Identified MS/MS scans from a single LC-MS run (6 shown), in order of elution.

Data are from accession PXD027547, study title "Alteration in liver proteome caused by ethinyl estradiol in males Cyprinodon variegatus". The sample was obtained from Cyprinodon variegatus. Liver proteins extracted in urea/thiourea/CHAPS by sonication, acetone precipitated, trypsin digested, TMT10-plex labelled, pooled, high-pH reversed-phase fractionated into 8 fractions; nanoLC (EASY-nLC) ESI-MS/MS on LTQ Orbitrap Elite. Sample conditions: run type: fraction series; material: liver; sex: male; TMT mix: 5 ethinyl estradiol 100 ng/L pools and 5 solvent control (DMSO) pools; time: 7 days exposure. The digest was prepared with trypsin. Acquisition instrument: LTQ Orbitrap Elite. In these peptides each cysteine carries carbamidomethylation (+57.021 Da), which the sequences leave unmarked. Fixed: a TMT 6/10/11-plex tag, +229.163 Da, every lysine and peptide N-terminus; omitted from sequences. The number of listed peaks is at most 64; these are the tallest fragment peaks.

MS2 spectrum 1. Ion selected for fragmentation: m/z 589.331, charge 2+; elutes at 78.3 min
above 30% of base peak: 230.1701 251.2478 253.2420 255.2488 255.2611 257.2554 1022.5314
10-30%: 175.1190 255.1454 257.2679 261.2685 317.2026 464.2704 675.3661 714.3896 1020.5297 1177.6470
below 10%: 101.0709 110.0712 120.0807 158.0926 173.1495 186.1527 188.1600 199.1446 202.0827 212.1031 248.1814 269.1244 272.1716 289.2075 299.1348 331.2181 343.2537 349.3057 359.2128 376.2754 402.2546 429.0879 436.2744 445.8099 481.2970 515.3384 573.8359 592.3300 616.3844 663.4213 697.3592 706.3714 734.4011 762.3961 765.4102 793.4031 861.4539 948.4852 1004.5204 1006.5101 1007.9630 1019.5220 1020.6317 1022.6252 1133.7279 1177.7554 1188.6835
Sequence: SFPNSLQR (0.90)
Annotation: y1 175.1190; y6 714.3896; y7 861.4539; b1 317.2026; b2 464.2704; b4 675.3661; b5 762.3961; y1-17 158.0926; y6-17 697.3592; a1 289.2075; a2 436.2744; a5 734.4011; p 1177.6470; immonium Q 101.0709; immonium F 120.0807; tag ion 230.1701

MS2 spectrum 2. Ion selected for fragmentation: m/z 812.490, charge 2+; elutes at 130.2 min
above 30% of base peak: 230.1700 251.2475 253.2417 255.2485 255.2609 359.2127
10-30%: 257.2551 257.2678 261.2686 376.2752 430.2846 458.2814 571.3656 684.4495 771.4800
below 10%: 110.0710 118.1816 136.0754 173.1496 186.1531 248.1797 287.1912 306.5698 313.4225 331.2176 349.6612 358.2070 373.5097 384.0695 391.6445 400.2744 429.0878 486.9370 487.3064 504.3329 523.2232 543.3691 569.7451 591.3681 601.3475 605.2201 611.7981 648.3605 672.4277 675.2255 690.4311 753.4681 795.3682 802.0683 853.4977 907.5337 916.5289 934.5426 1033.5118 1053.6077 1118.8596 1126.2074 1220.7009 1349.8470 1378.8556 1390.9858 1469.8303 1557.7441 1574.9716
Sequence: EVLLSYVSQK (0.99)
Annotation: y1 376.2752; y2 504.3329; y3 591.3681; y4 690.4311; y5 853.4977; y7 1053.6077; b1 359.2127; b2 458.2814; b3 571.3656; b4 684.4495; b5 771.4800; b6 934.5426; y2-17 487.3064; y4-18 672.4277; b5-18 753.4681; b6-18 916.5289; a1 331.2176; a2 430.2846; a3 543.3691; immonium Y 136.0754; tag ion 230.1700

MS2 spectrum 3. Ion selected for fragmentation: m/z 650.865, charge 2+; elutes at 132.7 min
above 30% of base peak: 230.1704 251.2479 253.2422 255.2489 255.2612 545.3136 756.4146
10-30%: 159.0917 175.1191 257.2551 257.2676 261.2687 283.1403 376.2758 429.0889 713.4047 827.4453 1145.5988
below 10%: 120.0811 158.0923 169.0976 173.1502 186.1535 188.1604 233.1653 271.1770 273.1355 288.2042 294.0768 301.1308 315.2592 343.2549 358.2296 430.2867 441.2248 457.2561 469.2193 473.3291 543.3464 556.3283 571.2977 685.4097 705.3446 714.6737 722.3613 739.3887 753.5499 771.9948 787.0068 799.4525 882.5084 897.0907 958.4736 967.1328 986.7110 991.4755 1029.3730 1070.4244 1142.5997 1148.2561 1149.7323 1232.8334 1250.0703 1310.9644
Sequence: LSDPANWLR (0.99)
Annotation: y1 175.1191; y2 288.2042; y6 756.4146; y8 958.4736; b1 343.2549; b2 430.2867; b3 545.3136; b5 713.4047; b6 827.4453; y1-17 158.0923; y2-17 271.1770; y3-17 457.2561; y4-17 571.2977; y6-17 739.3887; a1 315.2592; a5 685.4097; a6 799.4525; internal PAN 283.1403; internal PANW 469.2193; immonium W 159.0917; tag ion 230.1704

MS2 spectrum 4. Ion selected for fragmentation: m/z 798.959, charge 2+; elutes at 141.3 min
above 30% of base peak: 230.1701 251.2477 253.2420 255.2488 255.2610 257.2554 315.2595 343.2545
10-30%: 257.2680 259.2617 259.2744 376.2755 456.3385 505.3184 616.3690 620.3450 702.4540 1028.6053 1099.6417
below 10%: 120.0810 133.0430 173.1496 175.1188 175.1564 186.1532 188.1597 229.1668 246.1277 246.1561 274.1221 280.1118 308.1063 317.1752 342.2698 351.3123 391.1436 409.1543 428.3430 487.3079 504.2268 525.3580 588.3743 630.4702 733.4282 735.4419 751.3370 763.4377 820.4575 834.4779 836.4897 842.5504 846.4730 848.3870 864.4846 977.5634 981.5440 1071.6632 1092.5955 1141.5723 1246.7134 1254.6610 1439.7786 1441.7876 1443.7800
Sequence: IICFTIDEK (0.99)
Annotation: y1 376.2755; y2 505.3184; y3 620.3450; y4 733.4282; y5 834.4779; y6 981.5440; y7 1141.5723; y8 1254.6610; b1 343.2545; b2 456.3385; b3 616.3690; b4 763.4377; b5 864.4846; b6 977.5634; b7 1092.5955; y2-18 487.3079; b5-18 846.4730; a1 315.2595; a2 428.3430; a3 588.3743; a4 735.4419; a5 836.4897; internal CFT-18 391.1436; internal CFT 409.1543; immonium F 120.0810; immonium C(cam) 133.0430; tag ion 230.1701

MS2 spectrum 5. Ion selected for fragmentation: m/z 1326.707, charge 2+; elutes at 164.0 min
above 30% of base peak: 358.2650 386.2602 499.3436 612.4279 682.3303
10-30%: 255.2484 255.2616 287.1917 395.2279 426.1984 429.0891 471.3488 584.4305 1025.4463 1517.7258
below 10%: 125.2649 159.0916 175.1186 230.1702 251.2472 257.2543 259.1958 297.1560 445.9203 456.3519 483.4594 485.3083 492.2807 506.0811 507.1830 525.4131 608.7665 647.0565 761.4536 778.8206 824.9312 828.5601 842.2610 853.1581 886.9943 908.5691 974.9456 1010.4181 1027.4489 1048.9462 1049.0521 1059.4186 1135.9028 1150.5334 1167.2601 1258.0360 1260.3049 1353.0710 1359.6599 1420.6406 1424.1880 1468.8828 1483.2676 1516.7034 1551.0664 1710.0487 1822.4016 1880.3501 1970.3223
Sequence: GVIIPAQEVPPPTVPMDYSWAR (0.90)
Annotation: y1 175.1186; y5 682.3303; y8 1025.4463; b1 287.1917; b2 386.2602; b3 499.3436; b4 612.4279; b7 908.5691; a1 259.1958; a2 358.2650; a3 471.3488; a4 584.4305; internal PAQ 297.1560; internal PPTV 395.2279; internal PAQE 426.1984; internal PPPTV 492.2807; immonium W 159.0916; tag ion 230.1702

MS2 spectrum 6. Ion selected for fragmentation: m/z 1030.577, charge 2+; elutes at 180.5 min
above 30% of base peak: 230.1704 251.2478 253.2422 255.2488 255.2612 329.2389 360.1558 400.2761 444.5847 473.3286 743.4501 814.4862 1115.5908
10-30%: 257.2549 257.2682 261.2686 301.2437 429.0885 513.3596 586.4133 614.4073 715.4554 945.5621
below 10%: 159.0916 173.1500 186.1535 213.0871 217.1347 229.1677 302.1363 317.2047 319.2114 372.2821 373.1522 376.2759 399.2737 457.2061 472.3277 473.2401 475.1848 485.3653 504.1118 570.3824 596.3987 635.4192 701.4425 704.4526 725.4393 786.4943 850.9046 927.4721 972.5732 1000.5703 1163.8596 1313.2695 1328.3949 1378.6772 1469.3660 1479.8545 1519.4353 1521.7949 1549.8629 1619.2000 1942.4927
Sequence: VALTEAWDPFDIPK (0.99)
Annotation: y1 376.2759; y2 473.3286; y3 586.4133; y4 701.4425; y6 945.5621; b1 329.2389; b2 400.2761; b3 513.3596; b4 614.4073; b5 743.4501; b6 814.4862; b7 1000.5703; b8 1115.5908; b4-18 596.3987; b5-18 725.4393; a1 301.2437; a2 372.2821; a3 485.3653; a5 715.4554; a6 786.4943; a7 972.5732; internal DP 213.0871; internal TEA 302.1363; internal DPF 360.1558; internal AWD 373.1522; internal PFDI 473.2401; internal DPFD 475.1848; immonium W 159.0916; tag ion 230.1704